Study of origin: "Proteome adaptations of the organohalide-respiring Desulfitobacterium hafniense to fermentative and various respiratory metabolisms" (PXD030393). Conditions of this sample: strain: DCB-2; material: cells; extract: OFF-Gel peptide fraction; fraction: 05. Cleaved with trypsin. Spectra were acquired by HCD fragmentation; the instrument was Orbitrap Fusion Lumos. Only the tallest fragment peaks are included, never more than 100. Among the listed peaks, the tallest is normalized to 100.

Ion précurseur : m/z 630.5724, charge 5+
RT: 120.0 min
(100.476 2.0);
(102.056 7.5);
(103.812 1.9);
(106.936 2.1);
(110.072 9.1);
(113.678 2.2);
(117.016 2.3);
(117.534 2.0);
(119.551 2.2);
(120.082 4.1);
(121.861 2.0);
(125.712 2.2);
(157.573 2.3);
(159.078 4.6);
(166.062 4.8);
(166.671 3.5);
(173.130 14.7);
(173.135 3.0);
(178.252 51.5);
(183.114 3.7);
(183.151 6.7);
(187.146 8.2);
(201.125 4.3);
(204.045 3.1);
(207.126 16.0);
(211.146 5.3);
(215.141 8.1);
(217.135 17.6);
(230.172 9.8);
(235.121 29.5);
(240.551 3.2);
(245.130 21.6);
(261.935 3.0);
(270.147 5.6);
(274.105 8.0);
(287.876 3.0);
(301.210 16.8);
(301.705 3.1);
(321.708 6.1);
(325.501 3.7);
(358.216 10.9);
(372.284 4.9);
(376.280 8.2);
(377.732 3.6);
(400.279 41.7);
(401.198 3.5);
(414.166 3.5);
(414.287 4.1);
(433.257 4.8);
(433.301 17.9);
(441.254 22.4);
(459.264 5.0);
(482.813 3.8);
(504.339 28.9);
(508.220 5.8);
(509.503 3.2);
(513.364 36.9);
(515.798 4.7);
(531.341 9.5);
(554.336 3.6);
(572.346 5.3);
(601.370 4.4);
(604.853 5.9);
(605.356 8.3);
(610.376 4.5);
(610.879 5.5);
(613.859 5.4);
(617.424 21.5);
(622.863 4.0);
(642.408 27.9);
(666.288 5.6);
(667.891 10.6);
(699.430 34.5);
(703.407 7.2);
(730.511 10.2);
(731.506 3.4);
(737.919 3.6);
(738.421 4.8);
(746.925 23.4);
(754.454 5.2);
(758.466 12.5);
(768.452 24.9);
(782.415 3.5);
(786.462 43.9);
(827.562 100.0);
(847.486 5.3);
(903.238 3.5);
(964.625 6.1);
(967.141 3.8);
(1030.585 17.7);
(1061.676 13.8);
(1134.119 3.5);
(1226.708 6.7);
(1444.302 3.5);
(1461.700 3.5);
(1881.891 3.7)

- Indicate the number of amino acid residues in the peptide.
  27 residues.

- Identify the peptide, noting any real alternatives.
  [+229.1629]-AVIEGSPFITLVTVSADGTPHPIIAGK[+229.1629], 0.99

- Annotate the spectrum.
  376.280 (y1), 433.301 (y2), 504.339 (y3), 617.424 (y4), 730.511 (y5), 827.562 (y6), 414.287 (y6^2), 964.625 (y7), 482.813 (y7^2), 1061.676 (y8), 531.341 (y8^2), 610.376 (y10^2), 667.891 (y11^2), 703.407 (y12^2), 746.925 (y13^2), 301.210 (b1), 400.279 (b2), 513.364 (b3), 642.408 (b4), 699.430 (b5), 786.462 (b6), 1030.585 (b8), 601.370 (y10-H2O^2), 737.919 (y13-H2O^2), 768.452 (b6-H2O), 1226.708 (b10-H2O), 372.284 (a2), 758.466 (a6), 159.078 (internal-SA), 173.130 (internal-VT-CO), 183.114 (internal-VT-H2O), 183.151 (internal-PI-CO), 187.146 (internal-IT-CO), 201.125 (internal-VT), 207.126 (internal-PH-CO), 211.146 (internal-PI), 215.141 (internal-IT), 217.135 (internal-PF-CO), 235.121 (internal-PH), 245.130 (internal-PF), 274.105 (internal-EGS), 358.216 (internal-PFI), 459.264 (internal-PFIT), 572.346 (internal-PFITL), 102.056 (imm E), 110.072 (imm H), 120.082 (imm F), 230.172 (tag ion), 610.879 (y10^2 M+1), 738.421 (y13-H2O^2 M+1)

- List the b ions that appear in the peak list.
  b1, b2, b3, b4, b5, b6 and b8.